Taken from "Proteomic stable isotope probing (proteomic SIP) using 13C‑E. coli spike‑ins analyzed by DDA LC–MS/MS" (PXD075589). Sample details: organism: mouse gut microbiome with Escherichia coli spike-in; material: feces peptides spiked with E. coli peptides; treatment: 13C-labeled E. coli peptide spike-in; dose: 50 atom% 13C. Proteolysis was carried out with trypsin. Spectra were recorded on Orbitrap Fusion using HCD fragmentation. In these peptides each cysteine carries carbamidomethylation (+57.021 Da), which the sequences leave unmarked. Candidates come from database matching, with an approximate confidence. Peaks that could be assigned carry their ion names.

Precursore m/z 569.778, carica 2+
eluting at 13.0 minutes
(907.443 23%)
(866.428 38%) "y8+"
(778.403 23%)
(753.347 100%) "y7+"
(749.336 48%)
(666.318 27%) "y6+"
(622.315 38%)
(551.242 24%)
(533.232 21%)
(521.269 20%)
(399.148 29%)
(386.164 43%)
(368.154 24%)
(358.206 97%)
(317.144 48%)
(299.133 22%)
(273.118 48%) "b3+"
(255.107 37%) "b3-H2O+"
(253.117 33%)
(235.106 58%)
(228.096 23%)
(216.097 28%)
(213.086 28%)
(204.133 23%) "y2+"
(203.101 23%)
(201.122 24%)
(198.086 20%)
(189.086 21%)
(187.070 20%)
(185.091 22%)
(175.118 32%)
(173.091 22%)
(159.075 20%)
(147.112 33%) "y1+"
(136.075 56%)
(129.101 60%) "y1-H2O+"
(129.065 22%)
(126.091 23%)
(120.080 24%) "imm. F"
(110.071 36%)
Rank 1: GSQISSNNFGK 0.99
Modified residues: none
Explained intensity: 29%
Order not shown by the fragments: G1-Q3, S6-F9